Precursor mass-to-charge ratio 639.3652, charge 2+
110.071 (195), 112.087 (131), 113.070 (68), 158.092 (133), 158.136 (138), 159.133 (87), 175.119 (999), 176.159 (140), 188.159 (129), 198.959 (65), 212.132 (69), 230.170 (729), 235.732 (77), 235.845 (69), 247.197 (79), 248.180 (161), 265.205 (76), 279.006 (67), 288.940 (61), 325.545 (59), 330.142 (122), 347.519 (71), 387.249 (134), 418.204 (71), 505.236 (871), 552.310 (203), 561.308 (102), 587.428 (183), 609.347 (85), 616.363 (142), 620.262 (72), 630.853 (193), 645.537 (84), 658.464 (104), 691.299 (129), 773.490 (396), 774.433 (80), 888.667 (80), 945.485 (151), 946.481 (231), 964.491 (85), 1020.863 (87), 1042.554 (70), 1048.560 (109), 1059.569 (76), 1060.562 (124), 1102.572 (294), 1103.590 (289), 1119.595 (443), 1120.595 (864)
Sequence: [TMT6plex]-K[TMT6plex]ADSAGDR (0.99)
PTMs: a TMT 6/10/11-plex tag on the N-terminus and a TMT 6/10/11-plex tag on K1; Calculated mass: 1276.7141 Da; Precursor error: +1.4 ppm; Intensity explained: 46%; Bond coverage: 5 of 7; Stretches of unproven order: A5-D7
Marked peaks: y1 (175.119), y4 (418.204), y5 (505.236), y6 (620.262), y7 (691.299), b1 (587.428), b2 (658.464), b3 (773.490), b7^2 (552.310), y1-NH3 (158.092), y3-NH3 (330.142), p-NH3^2 (630.853), immonium R-NH3 (112.087), cleaved tag (230.170)

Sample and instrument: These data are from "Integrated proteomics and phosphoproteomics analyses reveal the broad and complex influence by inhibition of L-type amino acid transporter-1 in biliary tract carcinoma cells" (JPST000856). Source organism: Homo sapiens. Experimental condition: strain: KKU-213; material: biliary tract cancer cells; extract: whole proteome. The protein sample was treated with trypsin for digestion. The peptides were measured on Q Exactive.